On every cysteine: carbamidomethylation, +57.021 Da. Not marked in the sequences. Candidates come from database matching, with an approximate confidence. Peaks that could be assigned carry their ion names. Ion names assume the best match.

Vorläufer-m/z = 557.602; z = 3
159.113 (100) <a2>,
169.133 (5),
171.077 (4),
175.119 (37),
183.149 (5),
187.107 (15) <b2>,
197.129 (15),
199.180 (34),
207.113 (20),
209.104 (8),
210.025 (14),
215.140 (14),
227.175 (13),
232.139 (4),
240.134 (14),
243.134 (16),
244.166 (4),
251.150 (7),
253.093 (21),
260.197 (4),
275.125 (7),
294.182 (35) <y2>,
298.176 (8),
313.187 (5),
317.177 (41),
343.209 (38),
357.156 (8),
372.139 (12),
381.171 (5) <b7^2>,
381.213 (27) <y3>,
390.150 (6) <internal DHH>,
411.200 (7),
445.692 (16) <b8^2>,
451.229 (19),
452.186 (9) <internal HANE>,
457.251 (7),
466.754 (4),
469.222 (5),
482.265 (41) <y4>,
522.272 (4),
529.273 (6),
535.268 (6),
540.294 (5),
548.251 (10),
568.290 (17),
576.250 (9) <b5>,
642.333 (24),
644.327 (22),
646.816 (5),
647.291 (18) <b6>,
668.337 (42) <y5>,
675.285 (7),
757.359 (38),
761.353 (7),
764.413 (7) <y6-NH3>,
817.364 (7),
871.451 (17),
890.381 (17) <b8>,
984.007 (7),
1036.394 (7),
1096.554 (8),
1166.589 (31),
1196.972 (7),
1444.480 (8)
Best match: SVDHHANEIWTSFK, probability 99%
Bonds covered: 9 of 13
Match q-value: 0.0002
Stretches of unproven order: S1-V2, D3-H5, F13-K14

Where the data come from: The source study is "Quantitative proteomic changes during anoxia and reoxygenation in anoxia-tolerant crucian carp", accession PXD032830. Conditions of this sample: organism: Carassius carassius. The digesting enzyme was trypsin. Spectrometer: Q Exactive.